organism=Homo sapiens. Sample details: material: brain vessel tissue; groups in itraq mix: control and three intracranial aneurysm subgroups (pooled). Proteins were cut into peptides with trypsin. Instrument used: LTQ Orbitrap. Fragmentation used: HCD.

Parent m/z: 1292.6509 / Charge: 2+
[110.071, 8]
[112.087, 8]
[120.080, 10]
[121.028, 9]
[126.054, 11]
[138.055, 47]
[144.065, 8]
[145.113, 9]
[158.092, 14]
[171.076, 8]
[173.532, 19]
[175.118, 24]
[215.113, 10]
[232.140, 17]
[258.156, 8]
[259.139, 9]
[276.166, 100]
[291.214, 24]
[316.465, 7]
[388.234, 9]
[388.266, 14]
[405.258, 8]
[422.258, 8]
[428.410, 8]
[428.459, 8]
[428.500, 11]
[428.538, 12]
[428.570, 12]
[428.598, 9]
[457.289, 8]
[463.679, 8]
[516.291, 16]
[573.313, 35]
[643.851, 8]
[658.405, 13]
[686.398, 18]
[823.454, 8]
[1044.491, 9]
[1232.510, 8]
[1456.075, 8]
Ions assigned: [(175.118, "y1 +R"), (276.166, "y2 +T"), (388.234, "b3 +(+144.10)-VSG"), (516.291, "b4 +Q"), (573.313, "b5 +G"), (686.398, "b6 +L"), (823.454, "b7 +H"), (158.092, "y1-17"), (258.156, "y2-18"), (259.139, "y2-17"), (658.405, "a6"), (110.071, "Imm-H"), (112.087, "Imm-R-17"), (120.080, "Imm-F")]
Plausible peptides:
#1 (+144.10)-VSGQGLHEGHTFEPAEFIIDTR 0.90
Theoretical neutral mass: 2583.2840 Da
Precursor mass error: +1.3 ppm
Explained intensity: 48%
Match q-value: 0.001
Protein match: Filamin-A (FLNA, P21333)
Location: 2052-2073
Protein's organism: Homo sapiens
Precursor neutral mass: 2583.287 Da